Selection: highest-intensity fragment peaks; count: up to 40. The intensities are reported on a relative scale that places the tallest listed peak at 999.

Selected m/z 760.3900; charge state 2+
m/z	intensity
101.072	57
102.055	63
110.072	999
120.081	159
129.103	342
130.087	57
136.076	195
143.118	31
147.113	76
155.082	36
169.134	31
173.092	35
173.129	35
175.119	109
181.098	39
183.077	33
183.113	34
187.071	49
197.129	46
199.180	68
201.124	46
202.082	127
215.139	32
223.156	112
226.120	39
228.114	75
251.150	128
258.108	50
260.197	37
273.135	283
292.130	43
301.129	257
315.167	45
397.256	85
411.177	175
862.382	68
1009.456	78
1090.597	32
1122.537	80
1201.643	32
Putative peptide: HYQFASGAFLHIK as its M+1 isotope
Estimated probability: 90%
Competing matches: none found
PTMs: none; Elemental formula: C73H103N19O17; Calculated mass: 1517.7779 Da; Source protein: Programmed cell death 6-interacting protein (PDCD6IP, Q8WUM4); Species: Homo sapiens; Order not fixed by the main ion series: H1-Y2, F4-A8
Ion assignments: [(110.072, "Imm-H"), (129.103, "y1-18"), (273.135, "a2"), (301.129, "b2"), (136.076, "Imm-Y"), (411.177, "b3-18"), (120.081, "Imm-F"), (251.150, "int LH"), (223.156, "int LH-28"), (397.256, "y3"), (1122.537, "b10"), (1009.456, "b9"), (147.113, "y1"), (862.382, "b8"), (130.087, "y1-17"), (101.072, "Imm-Q"), (292.130, "int YQ"), (260.197, "y2"), (1090.597, "y10"), (1201.643, "y11-17")]

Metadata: Sample from Homo sapiens. The sample: material: peripheral blood mononuclear cells; treatment: untreated control; extract: cytoplasmic proteins; method: LC-MS/MS, Q Exactive. The digest was prepared with trypsin. The data were collected using HCD fragmentation.